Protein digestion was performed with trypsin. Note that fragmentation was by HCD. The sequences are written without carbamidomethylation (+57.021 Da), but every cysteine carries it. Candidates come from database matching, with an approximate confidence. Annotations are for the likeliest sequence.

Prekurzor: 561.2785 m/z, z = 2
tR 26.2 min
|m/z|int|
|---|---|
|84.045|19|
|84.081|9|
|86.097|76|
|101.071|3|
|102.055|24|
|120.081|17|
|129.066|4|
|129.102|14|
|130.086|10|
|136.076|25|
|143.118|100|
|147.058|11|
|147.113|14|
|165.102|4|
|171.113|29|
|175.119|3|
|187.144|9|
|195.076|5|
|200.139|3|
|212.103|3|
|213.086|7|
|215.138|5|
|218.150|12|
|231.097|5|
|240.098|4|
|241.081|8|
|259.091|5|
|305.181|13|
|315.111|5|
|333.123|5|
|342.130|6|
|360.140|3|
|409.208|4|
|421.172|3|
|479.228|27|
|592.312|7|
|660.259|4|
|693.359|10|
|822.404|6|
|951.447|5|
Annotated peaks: 84.045 [imm. E-H2O] | 84.081 [imm. K-NH3] | 86.097 [imm. L/I] | 102.055 [imm. E] | 129.102 [y1-H2O] | 130.086 [y1-NH3] | 143.118 [a2] | 147.113 [y1] | 171.113 [b2] | 187.144 [int(TI-CO)] | 200.139 [y2-H2O] | 213.086 [int(ET-H2O)] | 215.138 [int(TI)] | 218.150 [y2] | 231.097 [int(ET)] | 241.081 [int(EE-H2O)] | 259.091 [int(EE)] | 315.111 [int(CTA-H2O)] | 333.123 [int(CTA)] | 342.130 [int(EET-H2O)] | 360.140 [int(EET)] | 479.228 [y4] | 592.312 [y5] | 693.359 [y6] | 822.404 [y7] | 951.447 [y8]
Ranking:
#1 GLEETICTAK [0.99]
Molecular formula: C46H80N12O18S
Cleavages seen: 7 of 9
Measured neutral mass: 1120.542 Da
Specificity: one end was not made by the enzyme
Order not fixed by the main ion series: G1-L2, C7-T8